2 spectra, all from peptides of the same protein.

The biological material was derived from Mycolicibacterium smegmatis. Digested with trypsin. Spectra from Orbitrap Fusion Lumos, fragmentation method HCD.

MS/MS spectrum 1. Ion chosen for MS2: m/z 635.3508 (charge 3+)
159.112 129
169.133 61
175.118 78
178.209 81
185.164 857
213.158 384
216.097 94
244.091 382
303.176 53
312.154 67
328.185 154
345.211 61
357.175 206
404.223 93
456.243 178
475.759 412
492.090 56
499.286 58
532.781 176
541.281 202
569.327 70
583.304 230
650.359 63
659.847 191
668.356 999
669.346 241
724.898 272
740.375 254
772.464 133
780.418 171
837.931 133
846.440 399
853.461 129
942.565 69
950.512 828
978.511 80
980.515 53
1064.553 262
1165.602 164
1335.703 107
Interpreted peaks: y(1) at 175.118, a(2) at 185.164, b(2) at 213.158, internal TN at 216.097, internal DQ at 244.091, y(2) at 303.176, b(3) at 328.185, internal IDQ at 357.175, y(3) at 404.223, b(4) at 456.243, y(8)^2 at 475.759, y(9)^2 at 532.781, y(4) at 541.281, b(5) at 569.327, y(10)^2 at 583.304, y(12)-NH3^2 at 659.847, y(12)^2 at 668.356, y(5) at 669.346, y(13)^2 at 724.898, y(6) at 740.375, y(14)-NH3^2 at 780.418, y(15)-NH3^2 at 837.931, y(15)^2 at 846.440, y(7) at 853.461, y(8) at 950.512, y(9) at 1064.553, y(10) at 1165.602, y(12) at 1335.703
Matches: {"VIDQIGLTNPLAQHTQR": 0.99}

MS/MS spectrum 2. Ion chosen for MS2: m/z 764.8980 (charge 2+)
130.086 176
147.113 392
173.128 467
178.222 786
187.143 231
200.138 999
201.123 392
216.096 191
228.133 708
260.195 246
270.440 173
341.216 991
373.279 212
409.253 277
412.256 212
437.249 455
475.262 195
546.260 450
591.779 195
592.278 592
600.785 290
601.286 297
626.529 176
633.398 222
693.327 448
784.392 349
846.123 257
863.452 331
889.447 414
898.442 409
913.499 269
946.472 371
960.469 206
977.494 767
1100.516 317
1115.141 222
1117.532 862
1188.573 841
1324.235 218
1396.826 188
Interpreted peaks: a(2) at 200.138, b(2) at 228.133, b(3) at 341.216, b(4) at 412.256, y(5) at 546.260, y(6) at 693.327, y(8) at 889.447, y(9) at 946.472, y(11)-NH3 at 1100.516, y(11) at 1117.532, y(12) at 1188.573
Matches: {"NLLAGNGPVFNAGER": 0.99}

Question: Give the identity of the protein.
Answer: Probable conserved transmembrane protein (MSMEG_6400, A0R625).

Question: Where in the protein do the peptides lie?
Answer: NLLAGNGPVFNAGER (39-53), VIDQIGLTNPLAQHTQR (516-532).

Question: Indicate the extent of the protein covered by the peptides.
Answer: The peptides cover 32 of the 645 residues, i.e. 5%.